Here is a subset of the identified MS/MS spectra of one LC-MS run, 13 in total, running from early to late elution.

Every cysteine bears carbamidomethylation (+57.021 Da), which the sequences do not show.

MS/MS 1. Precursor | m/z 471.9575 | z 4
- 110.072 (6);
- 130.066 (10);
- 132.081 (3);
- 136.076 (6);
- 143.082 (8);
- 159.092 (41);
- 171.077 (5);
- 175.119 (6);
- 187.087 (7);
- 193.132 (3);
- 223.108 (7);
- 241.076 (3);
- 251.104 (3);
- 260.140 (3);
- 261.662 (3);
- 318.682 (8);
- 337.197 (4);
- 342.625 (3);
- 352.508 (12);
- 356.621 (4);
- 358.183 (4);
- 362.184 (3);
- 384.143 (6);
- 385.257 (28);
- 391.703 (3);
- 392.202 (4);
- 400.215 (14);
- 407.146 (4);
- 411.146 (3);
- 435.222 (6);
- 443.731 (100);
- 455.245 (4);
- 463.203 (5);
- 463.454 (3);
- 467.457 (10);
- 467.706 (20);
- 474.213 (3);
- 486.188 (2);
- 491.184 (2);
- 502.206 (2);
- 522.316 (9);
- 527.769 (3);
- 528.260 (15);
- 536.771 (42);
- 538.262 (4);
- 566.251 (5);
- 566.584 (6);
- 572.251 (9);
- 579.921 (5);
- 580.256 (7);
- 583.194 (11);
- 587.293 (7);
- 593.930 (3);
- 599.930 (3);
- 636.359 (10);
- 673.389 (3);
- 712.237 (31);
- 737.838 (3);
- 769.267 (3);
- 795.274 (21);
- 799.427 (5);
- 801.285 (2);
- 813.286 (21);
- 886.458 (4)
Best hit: (+42.01)-ACHGDETWSYNHPIR (near certain)
Organism: Homo sapiens
Order taken from the database: A1-H3, G4-D5, P13-I14
Identified fragments:
110.072 → immonium H
136.076 → immonium Y
159.092 → immonium W
175.119 → y1
193.132 → y3²⁺
223.108 → internal-SY-CO
251.104 → internal-SY
261.662 → y4²⁺
318.682 → y5²⁺
356.621 → b6²⁺
358.183 → y8³⁺
385.257 → y3
391.703 → y6-NH3²⁺
400.215 → y6²⁺
407.146 → b7²⁺
411.146 → b3
435.222 → y7-NH3²⁺
443.731 → y7²⁺
467.457 → p-H2O⁴⁺
467.706 → p-NH3⁴⁺
491.184 → b8-H2O²⁺
502.206 → internal-SYNH
522.316 → y4
527.769 → y8-H2O²⁺
528.260 → y8-NH3²⁺
536.771 → y8²⁺
583.194 → b5
587.293 → y9²⁺
636.359 → y5
712.237 → b6
737.838 → y12²⁺
795.274 → b7-H2O
799.427 → y6
813.286 → b7
886.458 → y7

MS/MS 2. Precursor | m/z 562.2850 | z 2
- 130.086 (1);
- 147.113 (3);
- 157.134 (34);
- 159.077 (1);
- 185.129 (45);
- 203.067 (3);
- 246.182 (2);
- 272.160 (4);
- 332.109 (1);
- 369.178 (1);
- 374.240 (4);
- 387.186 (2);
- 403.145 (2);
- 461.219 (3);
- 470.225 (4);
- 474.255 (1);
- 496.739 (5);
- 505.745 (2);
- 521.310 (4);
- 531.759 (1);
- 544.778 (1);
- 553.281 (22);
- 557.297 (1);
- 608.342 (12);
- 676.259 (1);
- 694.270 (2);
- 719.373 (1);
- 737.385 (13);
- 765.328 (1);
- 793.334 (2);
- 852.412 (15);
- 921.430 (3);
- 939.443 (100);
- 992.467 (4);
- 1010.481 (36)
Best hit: IASDESFGAVK (near certain)
Organism: Homo sapiens
Order taken from the database: G8-A9
Identified fragments:
130.086 → y1-NH3
147.113 → y1
157.134 → a2
159.077 → internal-AS
185.129 → b2
203.067 → internal-SD
246.182 → y2
272.160 → b3
332.109 → internal-SDE
369.178 → b4-H2O
374.240 → y4
387.186 → b4
403.145 → internal-ASDE
461.219 → y9-H2O²⁺
470.225 → y9²⁺
496.739 → y10-H2O²⁺
505.745 → y10²⁺
521.310 → y5
553.281 → p-H2O²⁺
608.342 → y6
719.373 → y7-H2O
737.385 → y7
852.412 → y8
921.430 → y9-H2O
939.443 → y9
992.467 → y10-H2O
1010.481 → y10

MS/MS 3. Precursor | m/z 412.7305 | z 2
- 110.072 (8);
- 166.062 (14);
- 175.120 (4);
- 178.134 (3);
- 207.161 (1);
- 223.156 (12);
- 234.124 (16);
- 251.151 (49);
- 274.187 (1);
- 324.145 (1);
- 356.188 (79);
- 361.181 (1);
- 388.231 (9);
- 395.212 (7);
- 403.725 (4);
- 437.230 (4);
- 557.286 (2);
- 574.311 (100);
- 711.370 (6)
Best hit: LHWNVR (near certain)
Organism: Homo sapiens
Order taken from the database: none
Identified fragments:
110.072 → immonium H
175.120 → y1
223.156 → a2
251.151 → b2
274.187 → y2
324.145 → internal-HW
356.188 → y5²⁺
388.231 → y3
403.725 → p-H2O²⁺
437.230 → b3
557.286 → y4-NH3
574.311 → y4
711.370 → y5

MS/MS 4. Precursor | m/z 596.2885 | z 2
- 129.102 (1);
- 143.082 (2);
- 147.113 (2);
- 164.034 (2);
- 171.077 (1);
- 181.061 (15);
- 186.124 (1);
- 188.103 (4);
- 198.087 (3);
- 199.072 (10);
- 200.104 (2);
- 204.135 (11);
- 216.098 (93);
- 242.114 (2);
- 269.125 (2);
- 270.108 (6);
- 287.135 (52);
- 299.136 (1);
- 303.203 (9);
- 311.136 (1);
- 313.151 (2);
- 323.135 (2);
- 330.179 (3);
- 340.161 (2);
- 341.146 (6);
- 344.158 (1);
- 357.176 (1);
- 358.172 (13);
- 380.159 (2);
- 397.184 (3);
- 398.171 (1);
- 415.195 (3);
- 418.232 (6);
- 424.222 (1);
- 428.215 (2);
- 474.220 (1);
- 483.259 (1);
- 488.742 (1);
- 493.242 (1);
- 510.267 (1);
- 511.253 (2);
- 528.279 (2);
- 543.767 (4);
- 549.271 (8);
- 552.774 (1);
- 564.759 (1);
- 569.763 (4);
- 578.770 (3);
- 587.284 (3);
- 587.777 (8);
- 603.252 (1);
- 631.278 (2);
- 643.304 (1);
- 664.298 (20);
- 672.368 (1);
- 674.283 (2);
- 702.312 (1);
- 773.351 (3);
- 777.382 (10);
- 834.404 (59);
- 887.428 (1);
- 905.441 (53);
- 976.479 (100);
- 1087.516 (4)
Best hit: SQAAGLDMDVGK (near certain)
Organism: Homo sapiens
Order taken from the database: none
Identified fragments:
129.102 → y1-H2O
143.082 → internal-AA
147.113 → y1
186.124 → y2-H2O
188.103 → a2
198.087 → b2-H2O
199.072 → b2-NH3
200.104 → internal-QA
204.135 → y2
216.098 → b2
269.125 → b3-H2O
270.108 → b3-NH3
287.135 → b3
303.203 → y3
330.179 → a4
340.161 → b4-H2O
341.146 → b4-NH3
357.176 → internal-AGLD
358.172 → b4
397.184 → b5-H2O
398.171 → b5-NH3
415.195 → b5
418.232 → y4
488.742 → y10²⁺
510.267 → b6-H2O
511.253 → b6-NH3
528.279 → b6
543.767 → y11-H2O²⁺
549.271 → y5
552.774 → y11²⁺
587.284 → p-H2O²⁺
587.777 → p-NH3²⁺
643.304 → b7
664.298 → y6
777.382 → y7
834.404 → y8
887.428 → y9-H2O
905.441 → y9
976.479 → y10
1087.516 → y11-NH3

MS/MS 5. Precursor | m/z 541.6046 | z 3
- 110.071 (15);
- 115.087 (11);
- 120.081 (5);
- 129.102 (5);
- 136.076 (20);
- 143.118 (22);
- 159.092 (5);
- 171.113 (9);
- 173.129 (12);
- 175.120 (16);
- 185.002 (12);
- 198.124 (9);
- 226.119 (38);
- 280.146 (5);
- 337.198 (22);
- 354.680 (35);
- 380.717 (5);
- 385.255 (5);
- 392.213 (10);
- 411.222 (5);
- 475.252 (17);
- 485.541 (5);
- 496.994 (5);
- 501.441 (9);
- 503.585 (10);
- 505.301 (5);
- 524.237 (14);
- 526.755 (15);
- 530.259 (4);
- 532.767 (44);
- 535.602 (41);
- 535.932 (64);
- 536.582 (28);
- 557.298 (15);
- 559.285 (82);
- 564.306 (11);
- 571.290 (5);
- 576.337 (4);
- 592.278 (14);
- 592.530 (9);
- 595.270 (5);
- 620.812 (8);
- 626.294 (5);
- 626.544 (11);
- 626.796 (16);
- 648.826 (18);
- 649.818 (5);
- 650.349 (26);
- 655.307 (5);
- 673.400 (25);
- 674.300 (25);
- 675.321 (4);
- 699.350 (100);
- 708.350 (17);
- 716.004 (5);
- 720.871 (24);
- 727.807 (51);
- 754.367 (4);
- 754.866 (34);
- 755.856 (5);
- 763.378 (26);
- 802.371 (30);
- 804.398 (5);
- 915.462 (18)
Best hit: PQTIMHIQDPASQ(+0.98)R (near certain)
Organism: Homo sapiens
Order taken from the database: P10-Q13
Identified fragments:
110.071 → immonium H
175.120 → y1
198.124 → a2
226.119 → b2
280.146 → y5²⁺
354.680 → b6²⁺
411.222 → b7²⁺
475.252 → b8²⁺
526.755 → y9²⁺
532.767 → b9²⁺
535.602 → p-H2O³⁺
535.932 → p-NH3³⁺
559.285 → y5
571.290 → b5
592.278 → y10²⁺
648.826 → y11²⁺
699.350 → y12²⁺
708.350 → b6
754.367 → y13-H2O²⁺
754.866 → y13-NH3²⁺
763.378 → y13²⁺
802.371 → y7
804.398 → b7-NH3
915.462 → y8

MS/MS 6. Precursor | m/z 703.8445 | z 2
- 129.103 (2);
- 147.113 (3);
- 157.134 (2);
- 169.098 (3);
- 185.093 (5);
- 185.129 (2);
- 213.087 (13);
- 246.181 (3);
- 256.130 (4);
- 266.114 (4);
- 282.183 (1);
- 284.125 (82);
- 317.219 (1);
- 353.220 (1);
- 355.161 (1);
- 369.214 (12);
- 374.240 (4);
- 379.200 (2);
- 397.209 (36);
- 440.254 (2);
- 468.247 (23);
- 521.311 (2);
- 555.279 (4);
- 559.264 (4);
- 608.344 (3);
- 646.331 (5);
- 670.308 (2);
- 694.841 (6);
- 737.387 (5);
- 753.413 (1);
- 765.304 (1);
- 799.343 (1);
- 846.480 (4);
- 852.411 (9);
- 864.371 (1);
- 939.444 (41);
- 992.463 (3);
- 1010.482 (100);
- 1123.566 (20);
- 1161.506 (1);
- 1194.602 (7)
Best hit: DPAIASDESFGAVK (near certain)
Organism: Homo sapiens
Order taken from the database: none
Identified fragments:
129.103 → y1-H2O
147.113 → y1
157.134 → internal-AI-CO
169.098 → internal-PA
185.093 → a2
185.129 → internal-AI
213.087 → b2
246.181 → y2
256.130 → a3
266.114 → b3-H2O
282.183 → internal-PAI
284.125 → b3
317.219 → y3
353.220 → internal-PAIA
369.214 → a4
374.240 → y4
379.200 → b4-H2O
397.209 → b4
440.254 → a5
468.247 → b5
521.311 → y5
555.279 → b6
608.344 → y6
646.331 → y13²⁺
670.308 → b7
694.841 → p-H2O²⁺
737.387 → y7
799.343 → b8
852.411 → y8
939.444 → y9
992.463 → y10-H2O
1010.482 → y10
1123.566 → y11
1161.506 → b12
1194.602 → y12

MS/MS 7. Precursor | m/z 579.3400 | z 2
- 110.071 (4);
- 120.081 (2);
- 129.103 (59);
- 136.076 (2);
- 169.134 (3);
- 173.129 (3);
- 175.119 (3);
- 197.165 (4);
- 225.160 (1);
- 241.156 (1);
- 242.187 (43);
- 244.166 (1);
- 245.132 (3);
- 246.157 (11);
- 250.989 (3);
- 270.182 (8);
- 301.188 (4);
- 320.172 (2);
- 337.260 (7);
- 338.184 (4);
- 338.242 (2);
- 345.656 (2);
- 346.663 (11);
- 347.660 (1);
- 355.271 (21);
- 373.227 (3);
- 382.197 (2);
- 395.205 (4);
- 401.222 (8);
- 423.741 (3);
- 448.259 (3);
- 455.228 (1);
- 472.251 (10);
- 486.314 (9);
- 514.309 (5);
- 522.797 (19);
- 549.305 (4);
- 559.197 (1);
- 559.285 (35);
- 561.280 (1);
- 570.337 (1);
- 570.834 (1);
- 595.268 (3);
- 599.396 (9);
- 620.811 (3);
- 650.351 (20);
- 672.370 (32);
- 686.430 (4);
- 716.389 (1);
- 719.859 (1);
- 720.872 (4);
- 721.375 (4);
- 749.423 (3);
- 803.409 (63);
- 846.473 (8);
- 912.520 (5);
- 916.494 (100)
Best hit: LKIMLSPEAR (near certain)
Organism: Homo sapiens
Order taken from the database: P7-E8
Identified fragments:
175.119 → y1
225.160 → b2-NH3
242.187 → b2
245.132 → internal-IM
246.157 → y2
337.260 → b3-H2O
338.242 → b3-NH3
355.271 → b3
373.227 → internal-KIM
455.228 → y4-NH3
472.251 → y4
486.314 → b4
522.797 → y9²⁺
559.285 → y5
570.337 → p-H2O²⁺
570.834 → p-H2O²⁺+i
599.396 → b5
672.370 → y6
686.430 → b6
803.409 → y7
912.520 → b8
916.494 → y8

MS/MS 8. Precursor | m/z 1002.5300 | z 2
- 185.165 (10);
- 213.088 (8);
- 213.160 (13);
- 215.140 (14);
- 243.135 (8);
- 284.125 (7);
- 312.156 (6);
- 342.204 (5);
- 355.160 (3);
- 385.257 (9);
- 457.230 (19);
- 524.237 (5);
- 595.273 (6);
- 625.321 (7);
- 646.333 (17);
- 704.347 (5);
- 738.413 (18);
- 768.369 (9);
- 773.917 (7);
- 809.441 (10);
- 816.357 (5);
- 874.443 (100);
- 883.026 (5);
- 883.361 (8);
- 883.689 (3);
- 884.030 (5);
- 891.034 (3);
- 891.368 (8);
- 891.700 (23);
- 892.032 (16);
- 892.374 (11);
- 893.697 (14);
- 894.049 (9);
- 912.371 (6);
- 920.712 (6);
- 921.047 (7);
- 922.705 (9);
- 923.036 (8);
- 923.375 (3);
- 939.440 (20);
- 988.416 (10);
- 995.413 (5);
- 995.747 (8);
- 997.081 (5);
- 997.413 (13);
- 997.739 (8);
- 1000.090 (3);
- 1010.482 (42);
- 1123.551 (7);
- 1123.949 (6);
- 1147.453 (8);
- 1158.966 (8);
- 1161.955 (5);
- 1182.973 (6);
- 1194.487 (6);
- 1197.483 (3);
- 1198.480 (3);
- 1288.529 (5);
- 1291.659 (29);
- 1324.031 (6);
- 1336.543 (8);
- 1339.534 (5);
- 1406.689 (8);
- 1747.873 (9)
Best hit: KKVLEDPAIASDESFGAVK (very likely)
Organism: Homo sapiens
Order taken from the database: V3-L4, P7-I9, S11-K19
Identified fragments:
284.125 → internal-DPA
342.204 → internal-VLE
457.230 → internal-VLED
646.333 → y13²⁺
768.369 → y15²⁺
874.443 → y17²⁺
939.440 → y9
1010.482 → y10
1291.659 → y13
1406.689 → y14
1747.873 → y17

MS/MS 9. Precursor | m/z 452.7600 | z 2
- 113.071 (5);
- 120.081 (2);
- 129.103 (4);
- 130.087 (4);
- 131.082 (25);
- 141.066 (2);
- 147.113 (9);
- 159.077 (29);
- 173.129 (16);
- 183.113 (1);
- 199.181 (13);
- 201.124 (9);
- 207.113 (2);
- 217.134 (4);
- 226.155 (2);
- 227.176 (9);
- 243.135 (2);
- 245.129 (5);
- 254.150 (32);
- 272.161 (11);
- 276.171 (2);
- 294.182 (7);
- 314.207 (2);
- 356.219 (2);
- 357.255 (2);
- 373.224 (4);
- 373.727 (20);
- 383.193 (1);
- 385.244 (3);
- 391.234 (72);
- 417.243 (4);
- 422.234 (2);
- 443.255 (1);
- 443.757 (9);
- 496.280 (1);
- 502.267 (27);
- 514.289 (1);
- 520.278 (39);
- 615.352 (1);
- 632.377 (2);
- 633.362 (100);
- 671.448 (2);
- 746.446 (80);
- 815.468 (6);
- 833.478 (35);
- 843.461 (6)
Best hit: ASLLQ(+0.98)PFK (near certain)
Organism: Homo sapiens
Order taken from the database: none
Identified fragments:
120.081 → immonium F
129.103 → y1-H2O
130.087 → y1-NH3
131.082 → a2
141.066 → b2-H2O
147.113 → y1
159.077 → b2
173.129 → internal-SL-CO
183.113 → internal-SL-H2O
199.181 → internal-LL-CO
201.124 → internal-SL
217.134 → internal-PF-CO
227.176 → internal-LL
243.135 → internal-LQ(+0.98)
245.129 → internal-PF
254.150 → b3-H2O
272.161 → b3
276.171 → y2-H2O
294.182 → y2
314.207 → internal-SLL
356.219 → internal-LLQ(+0.98)
373.224 → y3-H2O
373.727 → y6²⁺
385.244 → b4
391.234 → y3
417.243 → y7²⁺
443.757 → p-H2O²⁺
496.280 → b5-H2O
502.267 → y4-H2O
514.289 → b5
520.278 → y4
633.362 → y5
746.446 → y6
815.468 → y7-H2O
833.478 → y7

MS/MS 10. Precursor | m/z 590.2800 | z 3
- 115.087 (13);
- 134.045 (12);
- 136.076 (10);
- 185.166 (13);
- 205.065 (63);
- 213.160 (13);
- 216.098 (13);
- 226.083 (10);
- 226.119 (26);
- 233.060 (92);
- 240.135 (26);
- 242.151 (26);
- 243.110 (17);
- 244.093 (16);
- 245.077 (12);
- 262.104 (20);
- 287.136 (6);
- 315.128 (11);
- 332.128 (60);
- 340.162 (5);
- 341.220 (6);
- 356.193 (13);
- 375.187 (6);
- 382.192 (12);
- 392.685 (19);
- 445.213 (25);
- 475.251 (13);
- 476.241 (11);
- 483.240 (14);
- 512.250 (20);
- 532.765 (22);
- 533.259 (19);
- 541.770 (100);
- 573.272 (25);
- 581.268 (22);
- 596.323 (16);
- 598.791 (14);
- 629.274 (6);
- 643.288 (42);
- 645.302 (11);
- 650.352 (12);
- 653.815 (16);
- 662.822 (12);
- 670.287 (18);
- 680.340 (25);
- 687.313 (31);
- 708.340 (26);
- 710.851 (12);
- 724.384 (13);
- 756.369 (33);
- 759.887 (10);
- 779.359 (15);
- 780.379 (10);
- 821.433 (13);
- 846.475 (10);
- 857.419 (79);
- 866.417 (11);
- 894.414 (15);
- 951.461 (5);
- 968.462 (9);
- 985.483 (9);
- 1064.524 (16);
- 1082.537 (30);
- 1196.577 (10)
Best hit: ACVLQ(+0.98)NPQTIMHIQD (very likely)
Organism: Homo sapiens
Order taken from the database: A1-Q5
Identified fragments:
134.045 → y1
185.166 → internal-VL-CO
213.160 → internal-VL
226.119 → internal-PQ
242.151 → internal-IQ
244.093 → y2-H2O
245.077 → y2-NH3
262.104 → y2
340.162 → internal-NPQ
375.187 → y3
382.192 → internal-IMH
483.240 → internal-TIMH
512.250 → y4
532.765 → y9-H2O²⁺
533.259 → y9-NH3²⁺
541.770 → y9²⁺
573.272 → b5
598.791 → y10²⁺
643.288 → y5
670.287 → b6-NH3
687.313 → b6
710.851 → y12-H2O²⁺
756.369 → y6
857.419 → y7
894.414 → b8-H2O
985.483 → y8
1064.524 → y9-H2O
1082.537 → y9
1196.577 → y10

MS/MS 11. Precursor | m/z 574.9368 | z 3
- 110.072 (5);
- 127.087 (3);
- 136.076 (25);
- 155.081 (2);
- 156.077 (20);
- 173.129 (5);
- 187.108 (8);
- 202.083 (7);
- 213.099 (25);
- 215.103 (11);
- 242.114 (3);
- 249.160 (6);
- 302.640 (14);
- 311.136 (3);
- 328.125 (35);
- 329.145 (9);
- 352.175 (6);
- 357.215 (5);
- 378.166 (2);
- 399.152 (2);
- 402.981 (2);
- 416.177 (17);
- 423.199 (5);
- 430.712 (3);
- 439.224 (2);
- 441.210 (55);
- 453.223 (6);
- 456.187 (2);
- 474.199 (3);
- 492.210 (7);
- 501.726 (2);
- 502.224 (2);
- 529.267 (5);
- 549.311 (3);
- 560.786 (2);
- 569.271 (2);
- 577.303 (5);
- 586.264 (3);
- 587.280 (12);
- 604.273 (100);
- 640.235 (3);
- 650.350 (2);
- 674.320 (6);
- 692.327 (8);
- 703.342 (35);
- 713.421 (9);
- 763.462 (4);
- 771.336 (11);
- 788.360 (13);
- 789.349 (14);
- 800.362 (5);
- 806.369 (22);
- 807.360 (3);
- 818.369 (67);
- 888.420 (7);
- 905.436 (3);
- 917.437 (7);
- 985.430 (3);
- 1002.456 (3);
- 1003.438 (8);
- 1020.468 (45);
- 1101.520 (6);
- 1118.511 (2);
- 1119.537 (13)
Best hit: GPSSYLSNVDVYLDGH (near certain)
Organism: Homo sapiens
Order taken from the database: G1-P2
Identified fragments:
110.072 → immonium H
127.087 → a2
136.076 → immonium Y
155.081 → b2
156.077 → y1
187.108 → internal-VD-CO
202.083 → internal-SN
213.099 → y2
215.103 → internal-VD
242.114 → b3
302.640 → y5²⁺
311.136 → b4-H2O
328.125 → y3
329.145 → b4
352.175 → y6²⁺
378.166 → internal-DVY
416.177 → internal-SNVD
423.199 → y4-H2O
441.210 → y4
474.199 → b5-H2O
492.210 → b5
586.264 → y5-H2O
587.280 → b6-H2O
604.273 → y5
674.320 → b7-H2O
692.327 → b7
703.342 → y6
788.360 → b8-H2O
789.349 → b8-NH3
800.362 → y7-H2O
806.369 → b8
818.369 → y7
905.436 → b9
917.437 → y8
1002.456 → b10-H2O
1003.438 → b10-NH3
1020.468 → b10
1101.520 → b11-H2O
1118.511 → y10
1119.537 → b11

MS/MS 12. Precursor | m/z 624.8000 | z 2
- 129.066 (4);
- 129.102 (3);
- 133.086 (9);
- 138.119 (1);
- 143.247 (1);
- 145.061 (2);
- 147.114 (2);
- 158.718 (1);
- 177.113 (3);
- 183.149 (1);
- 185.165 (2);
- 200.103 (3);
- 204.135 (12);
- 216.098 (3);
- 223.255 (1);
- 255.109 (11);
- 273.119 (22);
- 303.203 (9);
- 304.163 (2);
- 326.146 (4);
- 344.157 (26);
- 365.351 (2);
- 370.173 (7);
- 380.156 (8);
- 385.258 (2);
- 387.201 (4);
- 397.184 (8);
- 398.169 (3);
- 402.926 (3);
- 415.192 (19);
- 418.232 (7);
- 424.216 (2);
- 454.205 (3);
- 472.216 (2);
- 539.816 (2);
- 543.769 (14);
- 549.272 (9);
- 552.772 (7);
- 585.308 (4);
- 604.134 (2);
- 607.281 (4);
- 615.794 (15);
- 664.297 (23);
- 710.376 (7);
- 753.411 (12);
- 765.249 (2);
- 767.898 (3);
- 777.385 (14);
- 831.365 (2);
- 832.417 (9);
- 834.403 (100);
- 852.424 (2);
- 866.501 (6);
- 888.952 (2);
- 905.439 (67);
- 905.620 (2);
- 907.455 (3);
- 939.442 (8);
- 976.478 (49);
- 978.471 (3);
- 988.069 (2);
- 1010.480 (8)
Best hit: GSQAAGLDMDVGK (near certain)
Organism: Homo sapiens
Order taken from the database: G1-S2
Identified fragments:
129.066 → internal-AG
129.102 → y1-H2O
145.061 → b2
147.114 → y1
200.103 → internal-QA
204.135 → y2
216.098 → internal-SQ
255.109 → b3-H2O
273.119 → b3
303.203 → y3
326.146 → b4-H2O
344.157 → b4
387.201 → a5
397.184 → b5-H2O
398.169 → b5-NH3
415.192 → b5
418.232 → y4
454.205 → b6-H2O
472.216 → b6
543.769 → y11-H2O²⁺
549.272 → y5
552.772 → y11²⁺
615.794 → p-H2O²⁺
664.297 → y6
777.385 → y7
831.365 → b9
834.403 → y8
905.439 → y9
976.478 → y10

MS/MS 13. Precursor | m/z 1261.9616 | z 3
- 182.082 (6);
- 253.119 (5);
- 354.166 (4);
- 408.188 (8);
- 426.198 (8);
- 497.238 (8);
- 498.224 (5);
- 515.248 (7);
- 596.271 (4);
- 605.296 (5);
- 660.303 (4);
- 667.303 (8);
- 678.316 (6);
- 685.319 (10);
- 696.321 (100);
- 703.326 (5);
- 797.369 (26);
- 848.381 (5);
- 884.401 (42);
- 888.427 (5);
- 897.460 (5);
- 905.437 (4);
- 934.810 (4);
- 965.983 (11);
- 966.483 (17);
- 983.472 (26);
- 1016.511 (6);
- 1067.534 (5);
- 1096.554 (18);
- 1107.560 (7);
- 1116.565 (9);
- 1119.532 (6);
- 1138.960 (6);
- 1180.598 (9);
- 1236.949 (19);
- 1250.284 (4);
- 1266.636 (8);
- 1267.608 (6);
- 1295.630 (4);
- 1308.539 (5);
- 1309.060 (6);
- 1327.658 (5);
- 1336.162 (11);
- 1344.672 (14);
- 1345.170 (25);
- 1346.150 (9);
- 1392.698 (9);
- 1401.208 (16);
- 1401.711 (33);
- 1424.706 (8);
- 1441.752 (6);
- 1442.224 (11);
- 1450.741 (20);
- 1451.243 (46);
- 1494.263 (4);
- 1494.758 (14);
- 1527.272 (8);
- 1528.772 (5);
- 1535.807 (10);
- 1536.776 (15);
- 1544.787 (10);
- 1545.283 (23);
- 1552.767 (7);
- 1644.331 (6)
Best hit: GPSSYLSNVDVYLDGHLITTVQGDGVIVSTPTGSTAY (very likely)
Organism: Homo sapiens
Order taken from the database: G1-L6, S7-V9, D10-V11, Y12-I18, T20-V21, G23-D24, G25-V26, P31-T32, G33-S34
Identified fragments:
182.082 → y1
253.119 → y2
354.166 → y3
498.224 → y5
515.248 → internal-PTGSTA
605.296 → b6
678.316 → y7-H2O
696.321 → y7
797.369 → y8
884.401 → y9
905.437 → b9
965.983 → b18²⁺
966.483 → b18²⁺+i
983.472 → y10
1016.511 → b19²⁺
1096.554 → y11
1107.560 → b21-H2O²⁺
1116.565 → b21²⁺
1119.532 → b11
1180.598 → b22²⁺
1266.636 → b24²⁺
1336.162 → b26-NH3²⁺
1344.672 → b26²⁺
1345.170 → b26²⁺+i
1392.698 → b27-NH3²⁺
1401.208 → b27²⁺
1401.711 → b27²⁺+i
1424.706 → y15
1441.752 → b28-H2O²⁺
1442.224 → b28-NH3²⁺
1450.741 → b28²⁺
1451.243 → b28²⁺+i
1494.263 → b29²⁺
1494.758 → b29²⁺+i
1544.787 → b30²⁺
1545.283 → b30²⁺+i
1552.767 → y16

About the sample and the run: The origin of the sample is Homo sapiens. The fragments were produced by HCD.